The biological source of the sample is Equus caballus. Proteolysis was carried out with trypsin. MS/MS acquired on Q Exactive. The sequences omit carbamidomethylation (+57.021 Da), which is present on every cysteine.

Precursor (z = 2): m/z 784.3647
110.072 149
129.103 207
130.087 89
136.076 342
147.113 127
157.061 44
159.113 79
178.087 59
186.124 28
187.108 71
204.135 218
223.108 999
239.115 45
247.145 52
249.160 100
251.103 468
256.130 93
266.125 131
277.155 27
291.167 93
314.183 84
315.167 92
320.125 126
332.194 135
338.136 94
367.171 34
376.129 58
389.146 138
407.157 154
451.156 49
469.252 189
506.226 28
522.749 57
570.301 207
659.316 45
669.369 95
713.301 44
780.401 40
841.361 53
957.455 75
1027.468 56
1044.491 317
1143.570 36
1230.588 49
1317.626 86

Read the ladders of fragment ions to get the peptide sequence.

Precursor m/z = 784.3647, charge = 2+, neutral mass = 1566.715 Da.

With water plus a proton (19.018) as the starting point, the y ladder from the C-terminus reads:
y1 147.113: +128.095 = K
y2 204.135: +57.022 = G
y3 332.194: +128.059 = Q
y4 469.252: +137.058 = H
y5 570.301: +101.049 = T
y6 669.369: +99.068 = V
y8 957.455: +288.086 = a gap that could be C(+57.02) + Q
y9 1044.491: +87.036 = S
y10 1143.570: +99.079 = V
y11 1230.588: +87.018 = S
y12 1317.626: +87.038 = S
Step from the final y ion to the whole peptide (MH+): 250.10 = a gap that could be S + Y

b ions read from the N-terminal end; the starting point is a proton (1.007):
b2 251.103: +250.096 = a gap that could be S + Y
b3 338.136: +87.033 = S

Putting the steps together: [gap 250.096]SSVS[gap 288.086]VTHQGK. This is not a full sequence.

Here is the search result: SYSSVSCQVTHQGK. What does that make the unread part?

SY weighs 250.095, for the gap of 250.096.
C[Carbamidomethyl]Q weighs 288.089, for the gap of 288.086.
Its calculated mass is 1566.710 Da, and the precursor gives 1566.715.

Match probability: 0.99
Peaks accounted for: 223.108 [a2], 251.103 [b2], 136.076 [imm Y], 1044.491 [y9], 204.135 [y2], 570.301 [y5], 129.103 [y1-H2O], 469.252 [y4], 407.157 [b4-H2O], 110.072 [imm H], 332.194 [y3], 266.125 [internal HQ], 147.113 [y1], 320.125 [b3-H2O], 669.369 [y6], 338.136 [b3], 315.167 [y3-NH3], 130.087 [y1-NH3], 1317.626 [y12], 314.183 [y3-H2O], 957.455 [y8], 187.108 [y2-NH3], 376.129 [internal SCQ], 522.749 [y9(2+)], 1027.468 [y9-NH3], 1230.588 [y11], 659.316 [y12(2+)], 239.115 [internal TH], 780.401 [y7-NH3], 1143.570 [y10], 367.171 [internal THQ], 186.124 [y2-H2O], 506.226 [b5-H2O]